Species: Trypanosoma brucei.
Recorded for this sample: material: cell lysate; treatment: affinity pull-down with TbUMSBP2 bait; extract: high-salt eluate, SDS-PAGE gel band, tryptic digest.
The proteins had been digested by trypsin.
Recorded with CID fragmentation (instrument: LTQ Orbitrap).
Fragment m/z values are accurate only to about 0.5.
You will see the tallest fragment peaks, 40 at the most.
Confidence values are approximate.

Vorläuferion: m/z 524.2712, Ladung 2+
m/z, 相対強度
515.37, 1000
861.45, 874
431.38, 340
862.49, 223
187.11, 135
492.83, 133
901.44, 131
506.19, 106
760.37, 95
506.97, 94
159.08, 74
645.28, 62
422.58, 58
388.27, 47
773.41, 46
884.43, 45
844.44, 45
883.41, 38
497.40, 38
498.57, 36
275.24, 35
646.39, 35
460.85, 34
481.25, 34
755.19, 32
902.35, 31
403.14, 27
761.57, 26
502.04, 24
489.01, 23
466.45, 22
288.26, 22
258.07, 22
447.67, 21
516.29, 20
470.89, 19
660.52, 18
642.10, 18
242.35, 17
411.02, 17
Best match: SVTDEQLQK, 99%
Modifications: none
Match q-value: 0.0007
Source protein: Adenylosuccinate lyase (Tb09.160.5560, Q38EJ2)
Ions assigned:
| m/z | ion |
|---|---|
| 515.37 | parent-H2O++ |
| 861.45 | y7+ |
| 431.38 | y7++ |
| 862.49 | y7+ 13C |
| 187.11 | b2+ |
| 901.44 | b8+ |
| 760.37 | y6+ |
| 159.08 | a2+ |
| 645.28 | y5+ |
| 388.27 | y3+ |
| 773.41 | b7+ |
| 884.43 | b8-NH3+ |
| 844.44 | y7-NH3+ |
| 883.41 | b8-H2O+ |
| 275.24 | y2+ |
| 646.39 | y5+ 13C |
| 902.35 | b8+ 13C |
| 403.14 | b4+ |
| 761.57 | y6+ 13C |
| 288.26 | b3+ |
| 258.07 | y2-NH3+ |